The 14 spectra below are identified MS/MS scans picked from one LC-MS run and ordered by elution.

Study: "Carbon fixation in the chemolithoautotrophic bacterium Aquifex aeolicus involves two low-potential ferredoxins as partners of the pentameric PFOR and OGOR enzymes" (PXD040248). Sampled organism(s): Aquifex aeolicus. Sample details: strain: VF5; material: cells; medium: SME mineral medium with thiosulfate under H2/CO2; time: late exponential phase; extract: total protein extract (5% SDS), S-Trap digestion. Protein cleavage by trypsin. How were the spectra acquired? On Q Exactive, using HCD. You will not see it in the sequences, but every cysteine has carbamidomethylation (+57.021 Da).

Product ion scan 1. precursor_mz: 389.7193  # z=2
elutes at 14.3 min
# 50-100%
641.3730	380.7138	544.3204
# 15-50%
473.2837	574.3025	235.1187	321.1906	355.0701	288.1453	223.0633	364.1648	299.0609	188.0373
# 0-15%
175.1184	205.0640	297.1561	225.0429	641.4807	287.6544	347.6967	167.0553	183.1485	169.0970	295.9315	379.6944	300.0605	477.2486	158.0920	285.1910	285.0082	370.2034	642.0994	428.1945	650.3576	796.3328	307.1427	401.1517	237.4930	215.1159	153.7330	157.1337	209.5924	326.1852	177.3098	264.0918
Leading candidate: HPAGALGR
Est. probability: 95%
Peaks accounted for: 158.0920 = y1-NH3 | 169.0970 = internal-PA | 175.1184 = y1 | 215.1159 = y2-NH3 | 235.1187 = b2 | 288.1453 = b3-H2O | 297.1561 = internal-PAGA | 321.1906 = y7++ | 380.7138 = parent-H2O++ | 473.2837 = y5 | 544.3204 = y6 | 641.3730 = y7

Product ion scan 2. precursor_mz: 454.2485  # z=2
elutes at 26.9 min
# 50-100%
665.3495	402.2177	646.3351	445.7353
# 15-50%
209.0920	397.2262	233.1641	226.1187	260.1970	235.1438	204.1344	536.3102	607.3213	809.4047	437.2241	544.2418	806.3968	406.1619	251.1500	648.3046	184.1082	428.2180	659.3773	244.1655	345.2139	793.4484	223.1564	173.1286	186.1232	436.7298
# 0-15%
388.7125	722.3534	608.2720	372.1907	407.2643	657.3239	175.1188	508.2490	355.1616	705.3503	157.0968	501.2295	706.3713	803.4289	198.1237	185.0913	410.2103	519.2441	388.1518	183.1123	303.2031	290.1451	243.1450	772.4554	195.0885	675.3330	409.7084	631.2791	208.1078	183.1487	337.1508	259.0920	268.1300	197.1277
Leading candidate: NKEEFLK
Est. probability: 99%
Peaks accounted for: 226.1187 = b2-NH3 | 243.1450 = b2 | 260.1970 = y2 | 355.1616 = b3-NH3 | 372.1907 = b3 | 388.1518 = internal-EEF-H2O | 388.7125 = y6-NH3++ | 397.2262 = y6++ | 406.1619 = internal-EEF | 407.2643 = y3 | 445.7353 = parent-NH3++ | 501.2295 = b4 | 519.2441 = internal-EEFL | 536.3102 = y4 | 631.2791 = b5-NH3 | 648.3046 = b5 | 665.3495 = y5 | 793.4484 = y6

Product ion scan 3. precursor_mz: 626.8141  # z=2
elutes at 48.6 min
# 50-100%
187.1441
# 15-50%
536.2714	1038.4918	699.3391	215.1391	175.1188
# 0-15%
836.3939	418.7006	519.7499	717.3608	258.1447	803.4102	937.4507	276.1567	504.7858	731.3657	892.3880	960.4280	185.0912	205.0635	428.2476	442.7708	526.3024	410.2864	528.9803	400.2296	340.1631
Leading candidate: TITTHYPYEK
Est. probability: 99%
Peaks accounted for: 187.1441 = a2 | 215.1391 = b2 | 258.1447 = y2-H2O | 276.1567 = y2 | 340.1631 = internal-TTH | 418.7006 = y6++ | 519.7499 = y8++ | 536.2714 = y4 | 699.3391 = y5 | 717.3608 = b6 | 836.3939 = y6 | 937.4507 = y7 | 1038.4918 = y8

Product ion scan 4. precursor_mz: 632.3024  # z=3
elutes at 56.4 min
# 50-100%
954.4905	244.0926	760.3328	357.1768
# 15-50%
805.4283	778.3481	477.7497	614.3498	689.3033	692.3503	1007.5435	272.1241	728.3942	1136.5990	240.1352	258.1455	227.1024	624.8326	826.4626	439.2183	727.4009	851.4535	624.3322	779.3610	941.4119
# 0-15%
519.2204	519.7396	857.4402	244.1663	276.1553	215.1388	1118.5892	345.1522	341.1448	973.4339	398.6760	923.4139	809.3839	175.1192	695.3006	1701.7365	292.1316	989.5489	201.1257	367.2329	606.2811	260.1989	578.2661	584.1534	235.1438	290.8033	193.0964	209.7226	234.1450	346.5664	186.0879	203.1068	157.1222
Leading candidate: EPSHAGQAYPENPQELK
Est. probability: 90%
Peaks accounted for: 227.1024 = b2 | 260.1989 = y2 | 341.1448 = internal-PEN | 345.1522 = b7-H2O++ | 477.7497 = y8++ | 519.7396 = b10++ | 578.2661 = internal-PSHAGQ | 614.3498 = y5 | 689.3033 = b7-H2O | 695.3006 = internal-PENPQE | 728.3942 = y6 | 760.3328 = b8-H2O | 778.3481 = b8 | 857.4402 = y7 | 923.4139 = b9-H2O | 941.4119 = b9 | 954.4905 = y8
Further peaks fit a co-eluting peptide: KEGVDVVVYEK (2+, m/z 632.84): 258.1455 = b2 | 276.1553 = y2 | 439.2183 = y3 | 727.4009 = b7 | 826.4626 = b8 | 851.4535 = y7 | 1007.5435 = y9

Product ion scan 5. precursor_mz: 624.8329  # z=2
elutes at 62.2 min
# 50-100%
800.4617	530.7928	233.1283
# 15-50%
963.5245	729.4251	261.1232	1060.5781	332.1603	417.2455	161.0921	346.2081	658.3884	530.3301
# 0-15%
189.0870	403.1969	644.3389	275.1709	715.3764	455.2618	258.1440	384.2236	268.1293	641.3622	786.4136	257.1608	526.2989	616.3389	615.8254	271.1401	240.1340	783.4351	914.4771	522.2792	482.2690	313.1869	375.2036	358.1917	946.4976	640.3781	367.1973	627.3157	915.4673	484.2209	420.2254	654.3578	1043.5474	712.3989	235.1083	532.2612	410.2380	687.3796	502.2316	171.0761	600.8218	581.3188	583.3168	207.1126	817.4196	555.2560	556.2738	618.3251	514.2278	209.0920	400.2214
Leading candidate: STPYAAQLAAQK
Est. probability: 99%
Peaks accounted for: 161.0921 = a2 | 171.0761 = b2-H2O | 189.0870 = b2 | 207.1126 = internal-YA-CO | 233.1283 = internal-PY-CO | 235.1083 = internal-YA | 257.1608 = y2-H2O | 258.1440 = a3 | 261.1232 = internal-PY | 268.1293 = b3-H2O | 271.1401 = internal-AAQ | 275.1709 = y2 | 313.1869 = internal-AQL | 332.1603 = internal-PYA | 346.2081 = y3 | 384.2236 = internal-AAQL | 400.2214 = y4-NH3 | 403.1969 = internal-PYAA | 417.2455 = y4 | 482.2690 = y9++ | 502.2316 = b5-H2O | 522.2792 = y10-NH3++ | 530.3301 = y5 | 530.7928 = y10++ | 581.3188 = y11++ | 615.8254 = parent-H2O++ | 641.3622 = y6-NH3 | 644.3389 = internal-PYAAQL | 658.3884 = y6 | 712.3989 = y7-NH3 | 729.4251 = y7 | 783.4351 = y8-NH3 | 800.4617 = y8 | 946.4976 = y9-NH3 | 963.5245 = y9 | 1043.5474 = y10-NH3 | 1060.5781 = y10

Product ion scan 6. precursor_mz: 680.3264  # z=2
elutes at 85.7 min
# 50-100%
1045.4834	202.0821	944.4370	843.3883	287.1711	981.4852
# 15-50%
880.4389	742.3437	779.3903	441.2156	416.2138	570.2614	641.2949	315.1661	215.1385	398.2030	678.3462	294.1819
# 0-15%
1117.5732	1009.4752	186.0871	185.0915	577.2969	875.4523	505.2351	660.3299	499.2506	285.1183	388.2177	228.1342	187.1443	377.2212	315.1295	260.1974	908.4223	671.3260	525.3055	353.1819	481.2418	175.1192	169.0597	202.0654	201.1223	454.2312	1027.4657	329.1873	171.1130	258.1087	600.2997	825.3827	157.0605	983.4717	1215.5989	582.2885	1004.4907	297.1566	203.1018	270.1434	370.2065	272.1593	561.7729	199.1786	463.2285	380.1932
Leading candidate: SGGLTTTTAEM[Oxidation]FK
Est. probability: 99%
Peaks accounted for: 171.1130 = internal-GL | 185.0915 = internal-TT-H2O | 187.1443 = internal-LT-CO | 202.0821 = b3 | 203.1018 = internal-TT | 215.1385 = internal-LT | 228.1342 = internal-GGL | 272.1593 = internal-GLT | 287.1711 = a4 | 294.1819 = y2 | 297.1566 = b4-H2O | 315.1661 = b4 | 377.2212 = y3-CH4SO | 388.2177 = a5 | 398.2030 = b5-H2O | 416.2138 = b5 | 441.2156 = y3 | 499.2506 = b6-H2O | 570.2614 = y4 | 577.2969 = y5-CH4SO | 600.2997 = b7-H2O | 641.2949 = y5 | 671.3260 = parent-H2O++ | 678.3462 = y6-CH4SO | 742.3437 = y6 | 779.3903 = y7-CH4SO | 825.3827 = y7-H2O | 843.3883 = y7 | 880.4389 = y8-CH4SO | 944.4370 = y8 | 981.4852 = y9-CH4SO | 1027.4657 = y9-H2O | 1045.4834 = y9 | 1215.5989 = y11

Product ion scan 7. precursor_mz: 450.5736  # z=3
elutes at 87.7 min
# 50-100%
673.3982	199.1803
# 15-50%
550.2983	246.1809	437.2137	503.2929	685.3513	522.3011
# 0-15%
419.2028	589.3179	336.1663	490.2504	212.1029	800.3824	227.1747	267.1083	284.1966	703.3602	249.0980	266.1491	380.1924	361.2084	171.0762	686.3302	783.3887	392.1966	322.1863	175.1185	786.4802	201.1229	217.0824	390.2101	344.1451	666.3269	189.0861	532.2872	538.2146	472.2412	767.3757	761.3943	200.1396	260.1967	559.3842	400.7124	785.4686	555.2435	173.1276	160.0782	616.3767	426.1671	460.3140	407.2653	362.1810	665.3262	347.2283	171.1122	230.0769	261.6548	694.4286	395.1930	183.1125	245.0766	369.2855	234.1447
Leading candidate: EHLGLPNVEDVK
Est. probability: 99%
Peaks accounted for: 246.1809 = y2 | 249.0980 = b2-H2O | 267.1083 = b2 | 344.1451 = internal-VED | 361.2084 = y3 | 362.1810 = b3-H2O | 380.1924 = b3 | 392.1966 = y7-NH3++ | 400.7124 = y7++ | 419.2028 = b4-H2O | 437.2137 = b4 | 472.2412 = y4-H2O | 490.2504 = y4 | 522.3011 = a5 | 532.2872 = b5-H2O | 550.2983 = b5 | 555.2435 = internal-PNVED | 589.3179 = y5 | 685.3513 = y6-H2O | 686.3302 = y6-NH3 | 703.3602 = y6 | 761.3943 = b7 | 783.3887 = y7-NH3
Further peaks fit a co-eluting peptide: LIGILTNR (2+, m/z 450.29): 175.1185 = y1 | 227.1747 = b2 | 284.1966 = b3 | 390.2101 = y3 | 503.2929 = y4 | 616.3767 = y5 | 673.3982 = y6 | 786.4802 = y7

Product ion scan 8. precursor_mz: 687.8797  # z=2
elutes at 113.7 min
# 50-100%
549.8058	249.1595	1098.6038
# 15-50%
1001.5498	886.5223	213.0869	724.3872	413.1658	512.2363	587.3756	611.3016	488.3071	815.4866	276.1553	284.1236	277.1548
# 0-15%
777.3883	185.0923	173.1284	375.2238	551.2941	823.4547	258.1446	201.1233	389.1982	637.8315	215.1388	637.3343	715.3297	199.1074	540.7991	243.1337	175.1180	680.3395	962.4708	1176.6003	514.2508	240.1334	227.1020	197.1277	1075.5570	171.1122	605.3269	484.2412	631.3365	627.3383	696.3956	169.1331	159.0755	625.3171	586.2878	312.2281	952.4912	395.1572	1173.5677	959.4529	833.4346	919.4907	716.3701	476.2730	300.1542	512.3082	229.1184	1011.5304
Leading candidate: LYPDAEVVLVEK
Est. probability: 99%
Peaks accounted for: 185.0923 = internal-PD-CO | 201.1233 = internal-EV-CO | 213.0869 = internal-PD | 229.1184 = internal-EV | 249.1595 = a2 | 258.1446 = y2-H2O | 276.1553 = y2 | 277.1548 = b2 | 284.1236 = internal-PDA | 300.1542 = internal-AEV | 312.2281 = internal-VVL | 375.2238 = y3 | 413.1658 = internal-PDAE | 488.3071 = y4 | 512.2363 = internal-PDAEV | 540.7991 = y10-H2O++ | 549.8058 = y10++ | 587.3756 = y5 | 611.3016 = internal-PDAEVV | 631.3365 = y11++ | 815.4866 = y7 | 886.5223 = y8 | 1001.5498 = y9 | 1098.6038 = y10

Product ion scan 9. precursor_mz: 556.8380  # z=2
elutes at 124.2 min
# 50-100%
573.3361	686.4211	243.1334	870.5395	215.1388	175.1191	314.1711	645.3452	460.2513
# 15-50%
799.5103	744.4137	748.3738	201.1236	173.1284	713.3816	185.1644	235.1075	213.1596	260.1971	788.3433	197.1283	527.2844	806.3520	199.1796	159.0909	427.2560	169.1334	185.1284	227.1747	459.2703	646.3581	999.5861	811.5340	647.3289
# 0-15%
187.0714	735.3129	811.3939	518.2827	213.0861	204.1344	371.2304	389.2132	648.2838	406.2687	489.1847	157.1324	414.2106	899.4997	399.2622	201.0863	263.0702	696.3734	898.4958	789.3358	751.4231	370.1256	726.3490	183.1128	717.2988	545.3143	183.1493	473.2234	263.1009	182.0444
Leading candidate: LEALLLAVDR
Est. probability: 99%
Peaks accounted for: 157.1324 = internal-AL-CO | 175.1191 = y1 | 185.1284 = internal-AL | 199.1796 = internal-LL-CO | 201.0863 = internal-EA | 215.1388 = a2 | 227.1747 = internal-LL | 243.1334 = b2 | 314.1711 = b3 | 389.2132 = y3 | 399.2622 = a4 | 427.2560 = b4 | 460.2513 = y4 | 573.3361 = y5 | 686.4211 = y6 | 799.5103 = y7 | 870.5395 = y8 | 999.5861 = y9

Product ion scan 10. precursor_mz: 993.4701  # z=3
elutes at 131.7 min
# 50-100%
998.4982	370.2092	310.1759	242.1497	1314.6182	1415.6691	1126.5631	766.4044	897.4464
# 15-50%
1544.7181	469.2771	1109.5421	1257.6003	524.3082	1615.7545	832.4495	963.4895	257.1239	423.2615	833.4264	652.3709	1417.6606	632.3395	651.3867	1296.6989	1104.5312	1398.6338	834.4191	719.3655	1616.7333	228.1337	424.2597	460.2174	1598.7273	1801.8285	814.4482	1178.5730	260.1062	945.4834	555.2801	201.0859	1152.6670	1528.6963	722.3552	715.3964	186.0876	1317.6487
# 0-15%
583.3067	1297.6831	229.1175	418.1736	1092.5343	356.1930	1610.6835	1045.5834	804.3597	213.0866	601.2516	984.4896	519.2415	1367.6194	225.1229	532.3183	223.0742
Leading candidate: LQQVYSLMQSGQAETGMQTMNQTLYK
Est. probability: 99%
Peaks accounted for: 186.0876 = internal-GQ | 201.0859 = internal-AE | 225.1229 = b2-NH3 | 228.1337 = internal-QV | 242.1497 = b2 | 257.1239 = internal-QQ | 260.1062 = internal-MQ | 310.1759 = y2 | 356.1930 = internal-QQV | 370.2092 = b3 | 418.1736 = internal-TGMQ | 423.2615 = y3 | 469.2771 = b4 | 524.3082 = y4 | 632.3395 = b5 | 652.3709 = y5 | 719.3655 = b6 | 766.4044 = y6 | 814.4482 = b7-H2O | 832.4495 = b7 | 897.4464 = y7 | 945.4834 = b8-H2O | 963.4895 = b8 | 998.4982 = y8 | 1109.5421 = y9-NH3 | 1126.5631 = y9 | 1178.5730 = b10 | 1257.6003 = y10 | 1314.6182 = y11 | 1398.6338 = y12-NH3 | 1415.6691 = y12 | 1417.6606 = b13-NH3 | 1544.7181 = y13 | 1598.7273 = y14-NH3 | 1615.7545 = y14

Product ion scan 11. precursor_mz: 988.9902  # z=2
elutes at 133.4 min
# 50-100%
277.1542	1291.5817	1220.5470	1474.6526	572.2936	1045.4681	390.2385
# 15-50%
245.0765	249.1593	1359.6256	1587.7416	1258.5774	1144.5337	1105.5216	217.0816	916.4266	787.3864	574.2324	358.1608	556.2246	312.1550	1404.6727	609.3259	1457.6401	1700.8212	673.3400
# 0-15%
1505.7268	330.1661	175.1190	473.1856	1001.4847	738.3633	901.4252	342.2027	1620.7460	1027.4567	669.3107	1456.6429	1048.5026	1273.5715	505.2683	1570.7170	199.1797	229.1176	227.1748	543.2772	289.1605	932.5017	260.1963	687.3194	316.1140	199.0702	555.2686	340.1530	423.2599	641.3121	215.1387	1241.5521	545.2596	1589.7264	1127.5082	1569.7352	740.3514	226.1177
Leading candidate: LYLLDTNVEENTPWNR
Est. probability: 99%
Peaks accounted for: 175.1190 = y1 | 199.0702 = internal-DT-H2O | 199.1797 = internal-LL-CO | 217.0816 = internal-DT | 227.1748 = internal-LL | 229.1176 = internal-LD | 249.1593 = a2 | 277.1542 = b2 | 289.1605 = y2 | 312.1550 = internal-LDT-H2O | 330.1661 = internal-LDT | 342.2027 = internal-LLD | 358.1608 = internal-VEE | 390.2385 = b3 | 505.2683 = internal-YLLD | 555.2686 = y4-NH3 | 572.2936 = y4 | 673.3400 = y5 | 787.3864 = y6 | 916.4266 = y7 | 932.5017 = b8 | 1027.4567 = y8-H2O | 1045.4681 = y8 | 1127.5082 = y9-NH3 | 1144.5337 = y9 | 1241.5521 = y10-NH3 | 1258.5774 = y10 | 1359.6256 = y11 | 1456.6429 = y12-H2O | 1474.6526 = y12 | 1569.7352 = y13-H2O | 1570.7170 = y13-NH3 | 1587.7416 = y13 | 1700.8212 = y14

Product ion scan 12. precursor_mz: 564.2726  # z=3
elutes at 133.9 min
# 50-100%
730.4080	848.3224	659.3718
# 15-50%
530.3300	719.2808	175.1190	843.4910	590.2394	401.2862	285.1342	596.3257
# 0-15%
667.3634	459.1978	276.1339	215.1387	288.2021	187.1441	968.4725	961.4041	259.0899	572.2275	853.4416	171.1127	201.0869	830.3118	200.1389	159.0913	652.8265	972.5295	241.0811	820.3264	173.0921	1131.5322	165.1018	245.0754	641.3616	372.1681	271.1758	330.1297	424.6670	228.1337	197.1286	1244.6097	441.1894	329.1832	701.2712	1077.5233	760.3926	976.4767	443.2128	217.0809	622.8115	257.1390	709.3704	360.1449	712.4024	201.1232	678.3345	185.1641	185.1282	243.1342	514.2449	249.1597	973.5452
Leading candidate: HFSSMEEIAEEIIR
Est. probability: 99%
Peaks accounted for: 173.0921 = internal-AE-CO | 175.1190 = y1 | 185.1282 = internal-IA | 201.0869 = internal-AE | 215.1387 = internal-EI-CO | 241.0811 = internal-EE-H2O | 243.1342 = internal-EI | 257.1390 = a2 | 259.0899 = internal-EE | 271.1758 = y2-NH3 | 285.1342 = b2 | 288.2021 = y2 | 330.1297 = internal-AEE | 360.1449 = b6++ | 372.1681 = b3 | 401.2862 = y3 | 424.6670 = b7++ | 441.1894 = b4-H2O | 443.2128 = internal-EEIA | 459.1978 = b4 | 530.3300 = y4 | 572.2275 = b5-H2O | 590.2394 = b5 | 641.3616 = y5-H2O | 659.3718 = y5 | 701.2712 = b6-H2O | 712.4024 = y6-H2O | 719.2808 = b6 | 730.4080 = y6 | 820.3264 = a7 | 830.3118 = b7-H2O | 843.4910 = y7 | 848.3224 = b7 | 961.4041 = b8 | 972.5295 = y8

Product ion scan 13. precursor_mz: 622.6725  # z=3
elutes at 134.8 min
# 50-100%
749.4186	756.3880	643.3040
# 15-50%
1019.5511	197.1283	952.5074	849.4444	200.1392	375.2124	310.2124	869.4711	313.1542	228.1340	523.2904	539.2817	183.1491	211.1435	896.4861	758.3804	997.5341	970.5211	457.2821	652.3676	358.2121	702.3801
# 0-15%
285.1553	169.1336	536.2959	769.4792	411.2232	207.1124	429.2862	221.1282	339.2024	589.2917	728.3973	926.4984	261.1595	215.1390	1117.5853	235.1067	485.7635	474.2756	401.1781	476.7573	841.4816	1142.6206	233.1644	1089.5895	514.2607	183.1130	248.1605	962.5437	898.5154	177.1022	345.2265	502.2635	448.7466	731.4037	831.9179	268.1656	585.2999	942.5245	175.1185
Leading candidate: REDLELLTFPLGAYTK
Est. probability: 99%
Peaks accounted for: 183.1491 = internal-PL-CO | 197.1283 = internal-LT-H2O | 207.1124 = internal-AY-CO | 211.1435 = internal-PL | 215.1390 = internal-LT | 235.1067 = internal-AY | 248.1605 = y2 | 268.1656 = internal-PLG | 313.1542 = b5-H2O++ | 339.2024 = internal-PLGA | 358.2121 = internal-FPL | 375.2124 = y7++ | 401.1781 = b3 | 411.2232 = y3 | 448.7466 = y8++ | 476.7573 = b8-H2O++ | 485.7635 = b8++ | 502.2635 = internal-PLGAY | 514.2607 = b4 | 539.2817 = y5 | 643.3040 = b5 | 652.3676 = y6 | 728.3973 = b13++ | 731.4037 = y7-H2O | 749.4186 = y7 | 756.3880 = b6 | 841.4816 = a7 | 869.4711 = b7 | 896.4861 = y8 | 942.5245 = a8 | 952.5074 = b8-H2O | 970.5211 = b8 | 997.5341 = y9 | 1089.5895 = a9 | 1117.5853 = b9

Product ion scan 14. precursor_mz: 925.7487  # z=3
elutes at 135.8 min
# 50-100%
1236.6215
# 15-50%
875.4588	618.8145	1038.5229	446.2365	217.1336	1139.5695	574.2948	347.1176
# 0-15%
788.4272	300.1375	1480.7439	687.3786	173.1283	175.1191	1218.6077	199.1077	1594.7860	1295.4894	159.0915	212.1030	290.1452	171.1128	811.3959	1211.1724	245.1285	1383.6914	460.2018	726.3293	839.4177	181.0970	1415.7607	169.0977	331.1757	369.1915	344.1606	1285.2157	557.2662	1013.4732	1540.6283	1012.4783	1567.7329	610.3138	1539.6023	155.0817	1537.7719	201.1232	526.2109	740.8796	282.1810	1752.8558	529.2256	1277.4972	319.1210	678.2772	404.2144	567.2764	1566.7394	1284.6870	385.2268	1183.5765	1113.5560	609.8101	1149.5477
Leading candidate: WCISMGGCASAGGPFPTYSTLQGVDR
Est. probability: 99%
Peaks accounted for: 155.0817 = internal-GP | 159.0915 = imm. W | 171.1128 = internal-PT-CO | 173.1283 = internal-IS-CO | 175.1191 = y1 | 181.0970 = internal-PT-H2O | 199.1077 = internal-PT | 201.1232 = internal-IS | 212.1030 = internal-GGP | 217.1336 = internal-PF-CO | 245.1285 = internal-PF | 290.1452 = y2 | 319.1210 = a2 | 347.1176 = b2 | 446.2365 = y4 | 460.2018 = b3 | 529.2256 = b4-H2O | 557.2662 = y5-NH3 | 574.2948 = y5 | 609.8101 = y11-H2O++ | 610.3138 = y11-H2O++ M+1 | 618.8145 = y11++ | 678.2772 = b5 | 687.3786 = y6 | 740.8796 = y13++ | 788.4272 = y7 | 875.4588 = y8 | 1038.5229 = y9 | 1139.5695 = y10 | 1218.6077 = y11-H2O | 1236.6215 = y11 | 1277.4972 = b13-H2O | 1295.4894 = b13 | 1383.6914 = y12 | 1480.7439 = y13 | 1537.7719 = y14 | 1594.7860 = y15 | 1752.8558 = y17